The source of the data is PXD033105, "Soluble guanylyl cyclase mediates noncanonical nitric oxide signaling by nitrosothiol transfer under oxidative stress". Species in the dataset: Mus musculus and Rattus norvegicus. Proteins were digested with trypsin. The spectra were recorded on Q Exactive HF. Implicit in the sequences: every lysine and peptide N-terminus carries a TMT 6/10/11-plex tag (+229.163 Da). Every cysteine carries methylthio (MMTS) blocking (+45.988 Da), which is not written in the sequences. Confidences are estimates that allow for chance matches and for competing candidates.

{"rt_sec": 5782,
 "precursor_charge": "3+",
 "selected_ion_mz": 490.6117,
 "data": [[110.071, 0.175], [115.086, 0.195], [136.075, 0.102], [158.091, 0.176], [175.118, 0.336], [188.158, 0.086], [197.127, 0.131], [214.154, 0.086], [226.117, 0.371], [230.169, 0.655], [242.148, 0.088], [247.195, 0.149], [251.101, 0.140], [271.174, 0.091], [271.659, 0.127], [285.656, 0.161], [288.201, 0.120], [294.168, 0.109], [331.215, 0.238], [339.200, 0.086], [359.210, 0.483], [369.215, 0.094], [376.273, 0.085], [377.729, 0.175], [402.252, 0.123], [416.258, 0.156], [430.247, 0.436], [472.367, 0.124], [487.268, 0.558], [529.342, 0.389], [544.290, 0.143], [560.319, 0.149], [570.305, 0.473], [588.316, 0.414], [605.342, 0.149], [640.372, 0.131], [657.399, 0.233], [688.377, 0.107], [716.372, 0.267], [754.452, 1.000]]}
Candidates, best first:
1. EAGTQPQLQIR (prob. 99%)
Formula: C60[13C]4H109N18[15N]O20; Calculated mass: 1468.8201 Da; Error: -4.6 ppm; Bonds covered: 10 of 10; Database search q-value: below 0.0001; Observed mass: 1468.813 Da; Stretches of unproven order: none
Annotation: y1-NH3 158.091, y1 175.118, internal-QL-CO 214.154, internal-QP 226.117, cleaved tag 230.169, internal-QL 242.148, y2-NH3 271.174, y2 288.201, a1 331.215, internal-PQL 339.200, b1 359.210, y6-NH3²⁺ 369.215, y6²⁺ 377.729, a2 402.252, y3 416.258, b2 430.247, b3 487.268, y4 529.342, a4 560.319, b4-H2O 570.305, b4 588.316, y5-NH3 640.372, y5 657.399, a5 688.377, b5 716.372, y6 754.452